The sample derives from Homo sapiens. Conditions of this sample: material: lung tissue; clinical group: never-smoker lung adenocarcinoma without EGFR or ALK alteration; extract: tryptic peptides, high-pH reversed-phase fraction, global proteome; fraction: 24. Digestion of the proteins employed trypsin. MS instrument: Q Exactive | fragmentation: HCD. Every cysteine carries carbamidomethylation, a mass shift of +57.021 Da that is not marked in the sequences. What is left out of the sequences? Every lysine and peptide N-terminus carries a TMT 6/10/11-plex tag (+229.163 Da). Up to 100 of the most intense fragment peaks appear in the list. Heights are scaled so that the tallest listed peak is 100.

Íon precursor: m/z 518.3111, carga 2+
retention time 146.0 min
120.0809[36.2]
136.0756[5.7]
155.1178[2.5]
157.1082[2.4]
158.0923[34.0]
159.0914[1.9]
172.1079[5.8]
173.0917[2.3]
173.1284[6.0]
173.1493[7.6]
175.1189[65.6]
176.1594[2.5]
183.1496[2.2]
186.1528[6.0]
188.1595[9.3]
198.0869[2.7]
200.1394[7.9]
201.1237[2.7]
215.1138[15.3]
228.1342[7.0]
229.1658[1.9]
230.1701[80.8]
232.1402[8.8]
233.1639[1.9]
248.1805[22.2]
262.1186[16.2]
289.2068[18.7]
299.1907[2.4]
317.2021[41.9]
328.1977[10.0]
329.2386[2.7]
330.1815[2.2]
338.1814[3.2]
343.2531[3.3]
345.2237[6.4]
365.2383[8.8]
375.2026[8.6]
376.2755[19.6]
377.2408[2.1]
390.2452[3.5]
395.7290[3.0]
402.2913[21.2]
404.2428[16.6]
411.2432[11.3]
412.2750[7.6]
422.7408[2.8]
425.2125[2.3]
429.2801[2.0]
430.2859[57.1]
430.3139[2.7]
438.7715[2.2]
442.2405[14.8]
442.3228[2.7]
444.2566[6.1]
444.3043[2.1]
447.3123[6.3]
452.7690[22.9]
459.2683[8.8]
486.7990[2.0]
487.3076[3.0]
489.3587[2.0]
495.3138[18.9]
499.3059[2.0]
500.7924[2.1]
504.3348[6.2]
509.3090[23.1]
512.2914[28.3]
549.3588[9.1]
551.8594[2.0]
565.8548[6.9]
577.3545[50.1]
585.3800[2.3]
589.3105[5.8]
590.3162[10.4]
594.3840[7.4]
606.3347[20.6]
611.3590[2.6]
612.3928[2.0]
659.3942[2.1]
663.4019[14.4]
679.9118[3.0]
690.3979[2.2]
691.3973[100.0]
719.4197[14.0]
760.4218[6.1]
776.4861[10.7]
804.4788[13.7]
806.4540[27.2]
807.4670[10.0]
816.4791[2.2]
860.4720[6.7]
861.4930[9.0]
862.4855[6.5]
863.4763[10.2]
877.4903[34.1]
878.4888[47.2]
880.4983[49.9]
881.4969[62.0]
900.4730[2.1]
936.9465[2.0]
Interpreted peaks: 691.40: b4+; 230.17: whole tag; 175.12: y1+; 430.29: b2+; 577.35: b3+; 317.20: b1+; 120.08: immonium F; 158.09: y1-NH3+; 509.31: prec-H2O++; 402.29: a2+; 606.33: y5+; 289.21: a1+; 262.12: int. FN; 215.11: y2-NH3+; 442.24: y4-NH3+; 663.40: a4+; 719.42: y6+; 804.48: b5+; 776.49: a5+; 328.20: y3-NH3+; 549.36: a3+; 459.27: y4+; 232.14: y2+; 375.20: int. IFN; 200.14: int. NL-CO; 412.28: b2-H2O+; 228.13: int. NL; 345.22: y3+; 589.31: y5-NH3+; 157.11: y1-H2O+
Call: SIFNLGR (99%)
Modifications: only the fixed ones | Elemental formula: C44[13C]4H79N12[15N]O12 | Mass error: +0.1 ppm | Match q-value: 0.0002 | Stretches of unproven order: none